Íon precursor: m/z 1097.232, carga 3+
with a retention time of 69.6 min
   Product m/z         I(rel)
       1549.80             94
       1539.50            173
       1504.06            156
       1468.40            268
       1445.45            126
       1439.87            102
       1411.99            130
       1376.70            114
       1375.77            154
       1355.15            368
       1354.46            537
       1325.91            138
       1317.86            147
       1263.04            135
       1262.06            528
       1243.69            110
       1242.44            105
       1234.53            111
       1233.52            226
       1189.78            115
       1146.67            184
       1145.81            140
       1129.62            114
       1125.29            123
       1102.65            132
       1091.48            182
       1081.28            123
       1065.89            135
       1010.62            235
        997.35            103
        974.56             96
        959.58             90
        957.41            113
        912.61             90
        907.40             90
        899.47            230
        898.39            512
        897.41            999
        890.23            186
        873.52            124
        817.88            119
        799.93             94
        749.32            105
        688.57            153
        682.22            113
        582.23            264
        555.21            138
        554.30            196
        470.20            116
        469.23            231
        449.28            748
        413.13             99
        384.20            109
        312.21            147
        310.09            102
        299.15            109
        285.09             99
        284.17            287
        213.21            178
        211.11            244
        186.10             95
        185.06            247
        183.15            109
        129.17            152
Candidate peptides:
1. VLAAGGLGQGSSSGQSSVLSGISLYDPRTPN(deam)AGGK (unlikely)
2. VLAAGGLGQGSSSGQSSVLSGISLYDPRTPNAGGK at M+1 (unlikely)
3. VLAAGGLGQGSSSGQ(deam)SSVLSGISLYDPRTPNAGGK (unlikely)
Neutral mass: 3288.674 Da
Matched peaks, taking the likeliest candidate: 185.06 a2 | 213.21 b2 | 284.17 b3 | 384.20 a5 or b9^2+ | 469.23 b6 | 554.30 a7 | 582.23 b7 | 749.32 b9-H2O | 897.41 y28-H2O^3+ | 898.39 y9 | 899.47 y9 M+1 | 957.41 b22^2+ | 1010.62 y20^2+ | 1091.48 prec-H2O^3+ | 1146.67 y23^2+ | 1233.52 y25^2+ | 1262.06 y26^2+ | 1354.46 y28^2+ | 1439.87 y30^2+ | 1468.40 y31^2+ | 1504.06 y32^2+ | 1539.50 y33^2+

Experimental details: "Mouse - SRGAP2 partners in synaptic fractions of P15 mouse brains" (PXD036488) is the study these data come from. Derived from Mus musculus. Peptides were produced with trypsin as the protease. Recorded with HCD fragmentation (instrument: Orbitrap Fusion). Fragment m/z values are accurate only to about 0.5.